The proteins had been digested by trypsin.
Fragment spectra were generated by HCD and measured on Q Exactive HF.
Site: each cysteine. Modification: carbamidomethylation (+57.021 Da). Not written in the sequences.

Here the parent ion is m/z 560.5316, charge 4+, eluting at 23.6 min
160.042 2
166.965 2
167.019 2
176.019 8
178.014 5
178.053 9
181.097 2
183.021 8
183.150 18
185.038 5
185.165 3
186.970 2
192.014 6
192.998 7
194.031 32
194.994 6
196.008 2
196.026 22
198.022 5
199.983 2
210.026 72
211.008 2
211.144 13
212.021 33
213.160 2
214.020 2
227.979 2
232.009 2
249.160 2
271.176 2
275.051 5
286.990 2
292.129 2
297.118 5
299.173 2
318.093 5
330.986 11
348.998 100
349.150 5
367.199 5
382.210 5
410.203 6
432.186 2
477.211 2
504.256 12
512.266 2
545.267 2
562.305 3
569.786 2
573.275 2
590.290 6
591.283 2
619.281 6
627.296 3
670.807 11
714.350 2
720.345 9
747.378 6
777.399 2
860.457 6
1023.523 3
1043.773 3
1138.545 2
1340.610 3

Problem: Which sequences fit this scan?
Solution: YQGAGIPLVSDDYLKDHGYK
Probability: 99%
Could also be: -

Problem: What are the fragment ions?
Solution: 292.129 -> b2+, 349.150 -> b3+, 367.199 -> y3+, 477.211 -> b5+, 504.256 -> y4+, 512.266 -> y8++, 569.786 -> y9++, 573.275 -> b6-NH3+, 590.290 -> b6+, 619.281 -> y5+, 627.296 -> y10++, 670.807 -> y11++, 720.345 -> y12++, 747.378 -> y6+, 860.457 -> y7+, 1023.523 -> y8+, 1138.545 -> y9+, 1340.610 -> y11+

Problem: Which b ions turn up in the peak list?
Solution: b2, b3, b5 and b6.